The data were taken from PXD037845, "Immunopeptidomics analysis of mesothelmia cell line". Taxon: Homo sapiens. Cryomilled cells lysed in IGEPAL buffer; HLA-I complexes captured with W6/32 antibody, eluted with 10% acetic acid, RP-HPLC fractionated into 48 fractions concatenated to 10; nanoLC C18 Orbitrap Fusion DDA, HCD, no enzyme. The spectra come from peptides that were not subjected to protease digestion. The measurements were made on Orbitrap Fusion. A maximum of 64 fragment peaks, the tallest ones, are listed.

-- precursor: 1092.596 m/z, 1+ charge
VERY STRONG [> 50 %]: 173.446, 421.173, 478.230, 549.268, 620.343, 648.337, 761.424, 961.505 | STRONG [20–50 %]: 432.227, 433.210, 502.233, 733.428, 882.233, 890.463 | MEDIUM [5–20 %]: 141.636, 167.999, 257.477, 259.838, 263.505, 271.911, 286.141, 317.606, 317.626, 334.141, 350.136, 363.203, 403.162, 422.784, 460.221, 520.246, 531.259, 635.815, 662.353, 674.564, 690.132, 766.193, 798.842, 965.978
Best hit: KSFDAVLEAL (99%)
Modified residues: none
Elemental formula: C50H81N11O16
Calculated mass: 1091.5863 Da
Intensity explained: 61%
Cleavages seen: 7 of 9
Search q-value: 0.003
Measured neutral mass: 1091.589 Da
Stretches of unproven order: K1-F3
Ions assigned:
286.14,int(DAV)
334.14,int(FDA)
350.14,int(SFD)
363.20,b3
421.17,int(SFDA)
433.21,int(FDAV)
478.23,b4
531.26,b5-18
549.27,b5
620.34,a6
648.34,b6
733.43,a7
761.42,b7
890.46,b8
961.51,b9